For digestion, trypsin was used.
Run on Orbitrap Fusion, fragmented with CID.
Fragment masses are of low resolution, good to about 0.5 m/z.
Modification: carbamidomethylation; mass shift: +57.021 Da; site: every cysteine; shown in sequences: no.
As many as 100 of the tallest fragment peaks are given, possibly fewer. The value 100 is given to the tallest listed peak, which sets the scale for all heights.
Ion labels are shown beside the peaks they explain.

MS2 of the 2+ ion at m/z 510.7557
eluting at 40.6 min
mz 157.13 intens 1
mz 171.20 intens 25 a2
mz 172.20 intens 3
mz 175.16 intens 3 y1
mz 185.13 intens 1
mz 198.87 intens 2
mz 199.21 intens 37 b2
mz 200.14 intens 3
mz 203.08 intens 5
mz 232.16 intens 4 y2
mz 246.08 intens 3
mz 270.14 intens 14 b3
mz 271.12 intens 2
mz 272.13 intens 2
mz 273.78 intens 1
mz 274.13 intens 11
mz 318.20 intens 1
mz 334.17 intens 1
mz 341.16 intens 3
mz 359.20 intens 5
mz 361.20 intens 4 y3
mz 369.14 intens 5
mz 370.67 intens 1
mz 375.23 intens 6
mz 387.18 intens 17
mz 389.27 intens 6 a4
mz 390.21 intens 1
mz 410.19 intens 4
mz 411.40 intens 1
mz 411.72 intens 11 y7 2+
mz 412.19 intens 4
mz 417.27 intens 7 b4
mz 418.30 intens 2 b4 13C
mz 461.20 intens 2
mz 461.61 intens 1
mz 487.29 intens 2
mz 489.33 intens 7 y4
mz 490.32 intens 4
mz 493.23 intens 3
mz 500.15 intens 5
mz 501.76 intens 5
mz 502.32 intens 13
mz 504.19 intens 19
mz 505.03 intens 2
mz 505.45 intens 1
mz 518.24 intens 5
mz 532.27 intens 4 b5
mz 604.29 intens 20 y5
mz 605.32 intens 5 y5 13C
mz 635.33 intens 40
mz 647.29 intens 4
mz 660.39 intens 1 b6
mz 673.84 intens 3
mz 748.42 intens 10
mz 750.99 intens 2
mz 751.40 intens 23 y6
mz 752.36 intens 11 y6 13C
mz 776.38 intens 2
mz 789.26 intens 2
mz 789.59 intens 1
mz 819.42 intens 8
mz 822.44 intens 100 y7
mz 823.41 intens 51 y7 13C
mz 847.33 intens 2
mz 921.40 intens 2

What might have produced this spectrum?
VVAFDQEGR
Chance of being right: 99%
Next best: n/a